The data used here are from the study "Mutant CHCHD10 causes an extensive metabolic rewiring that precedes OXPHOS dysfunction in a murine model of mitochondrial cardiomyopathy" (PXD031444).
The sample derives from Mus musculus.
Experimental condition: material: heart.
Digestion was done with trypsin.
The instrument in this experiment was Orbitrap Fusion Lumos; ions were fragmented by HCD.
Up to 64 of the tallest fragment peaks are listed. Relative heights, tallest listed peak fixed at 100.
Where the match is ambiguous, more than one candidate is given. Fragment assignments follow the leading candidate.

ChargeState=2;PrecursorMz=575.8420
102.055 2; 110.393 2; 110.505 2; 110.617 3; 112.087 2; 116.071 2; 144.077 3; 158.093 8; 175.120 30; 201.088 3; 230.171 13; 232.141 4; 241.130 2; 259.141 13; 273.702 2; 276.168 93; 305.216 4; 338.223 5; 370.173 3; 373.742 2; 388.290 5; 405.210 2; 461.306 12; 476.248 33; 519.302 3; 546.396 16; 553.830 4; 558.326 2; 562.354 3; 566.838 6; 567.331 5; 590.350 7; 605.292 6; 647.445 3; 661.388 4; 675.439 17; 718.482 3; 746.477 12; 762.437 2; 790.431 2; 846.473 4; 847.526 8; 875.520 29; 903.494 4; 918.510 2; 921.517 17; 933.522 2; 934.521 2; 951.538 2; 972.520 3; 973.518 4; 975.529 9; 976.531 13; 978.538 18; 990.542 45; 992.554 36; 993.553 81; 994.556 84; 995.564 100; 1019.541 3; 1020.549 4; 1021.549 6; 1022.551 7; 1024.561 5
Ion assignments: 175.120 -> y1 +R | 276.168 -> y2 +T | 405.210 -> y3 +E | 476.248 -> y4 +A | 605.292 -> y5 +E | 519.302 -> y6²⁺ +K[TMTpro] | 546.396 -> b2 +LK[TMTpro] | 675.439 -> b3 +E | 746.477 -> b4 +A | 373.742 -> b4²⁺ | 875.520 -> b5 +E | 158.093 -> y1-NH3 | 259.141 -> y2-NH3 | 647.445 -> a3 | 718.482 -> a4 | 847.526 -> a5 | 566.838 -> precursor-H2O²⁺ | 567.331 -> precursor-NH3²⁺ | 762.437 -> K[TMTpro]EAE internal | 102.055 -> Imm-E | 112.087 -> Imm-R-NH3 | 305.216 -> cleaved tag
Top hit: LK[TMTpro]EAETR [confident, 99%]
Modified residues: a TMTpro tag on K2
Calculated mass: 1149.6678 Da
Backbone bonds with an ion: 6 of 6
Neutral mass: 1149.669 Da
Order not fixed by the main ion series: none